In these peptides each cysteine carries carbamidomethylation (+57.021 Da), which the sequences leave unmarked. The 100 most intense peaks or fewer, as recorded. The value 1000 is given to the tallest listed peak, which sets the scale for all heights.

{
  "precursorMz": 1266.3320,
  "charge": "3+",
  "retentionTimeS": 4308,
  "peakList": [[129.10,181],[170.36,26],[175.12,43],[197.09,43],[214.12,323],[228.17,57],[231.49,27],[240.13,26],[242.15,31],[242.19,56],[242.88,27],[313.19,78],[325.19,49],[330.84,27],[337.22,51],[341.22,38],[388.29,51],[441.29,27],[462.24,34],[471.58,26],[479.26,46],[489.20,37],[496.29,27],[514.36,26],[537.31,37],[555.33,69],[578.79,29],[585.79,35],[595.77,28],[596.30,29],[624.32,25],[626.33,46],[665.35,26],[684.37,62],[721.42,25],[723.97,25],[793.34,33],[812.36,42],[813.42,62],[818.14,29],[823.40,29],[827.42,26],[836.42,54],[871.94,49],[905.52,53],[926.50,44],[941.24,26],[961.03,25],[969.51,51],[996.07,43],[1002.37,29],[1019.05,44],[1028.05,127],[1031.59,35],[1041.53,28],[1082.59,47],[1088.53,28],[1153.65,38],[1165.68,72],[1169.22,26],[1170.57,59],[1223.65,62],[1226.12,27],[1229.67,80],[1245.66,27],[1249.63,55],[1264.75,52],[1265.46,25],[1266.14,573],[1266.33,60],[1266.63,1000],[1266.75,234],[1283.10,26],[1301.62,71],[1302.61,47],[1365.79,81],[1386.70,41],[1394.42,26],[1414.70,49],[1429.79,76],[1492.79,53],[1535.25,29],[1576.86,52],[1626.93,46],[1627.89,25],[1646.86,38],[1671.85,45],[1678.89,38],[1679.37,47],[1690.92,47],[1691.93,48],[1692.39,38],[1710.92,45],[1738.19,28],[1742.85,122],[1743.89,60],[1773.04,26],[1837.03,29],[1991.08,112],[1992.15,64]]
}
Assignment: VNVKNEEIDEMIKEAPGPINFTVFLTM[Oxidation]FGEKLK (prob. 0.90)
Mods: oxidation on M27
Elemental formula: C172H274N40O52S2
Theoretical neutral mass: 3795.9467 Da
Precursor error: +7.2 ppm
Bond coverage: 20 of 32
Protein match: Myosin regulatory light chain 2, ventricular/cardiac muscle isoform (MYL2, P10916)
Residues the ladder does not order: V1-N2, I8-D9, K13-E14, P16-I19, T22-V23, T26-M27, F28-E30, K31-K33
Peaks accounted for: 388.29 y3, 721.42 y6, 969.51 y8, 1082.59 y9, 1229.67 y10, 1429.79 y12, 1576.86 y13, 1690.92 y14, 1028.05 y18++, 1492.79 y26++, 1678.89 y29++, 214.12 b2, 313.19 b3, 441.29 b4, 555.33 b5, 684.37 b6, 813.42 b7, 1041.53 b9, 1170.57 b10, 585.79 b10++, 1301.62 b11, 1414.70 b12, 1671.85 b14, 836.42 b14++, 1742.85 b15, 871.94 b15++, 129.10 y1-H2O, 242.19 y2-H2O, 905.52 y8-CH4SO, 1165.68 y10-CH4SO, 1264.75 y11-CH4SO, 1365.79 y12-CH4SO, 1837.03 y16-CH4SO, 1019.05 y18-H2O++, 1646.86 y29-CH4SO++, 197.09 b2-NH3, 537.31 b5-H2O, 827.42 b14-H2O++, 1226.12 b22-H2O++, 1386.70 a12, 1266.33 precursor+++, 228.17 int VK, 325.19 int PIN, 462.24 int NFTV, 489.20 int IDEM, 626.33 int PGPINF, 1691.93 y14 isotope

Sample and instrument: The biological source of the sample is Homo sapiens. Conditions of this sample: clinical group: histologically normal; time: fetal; material: heart; extract: basic reversed-phase peptide fractionation; method: basic reversed-phase fractionation, LTQ Orbitrap Elite; fraction: 15. Digested with trypsin. Fragmentation = HCD.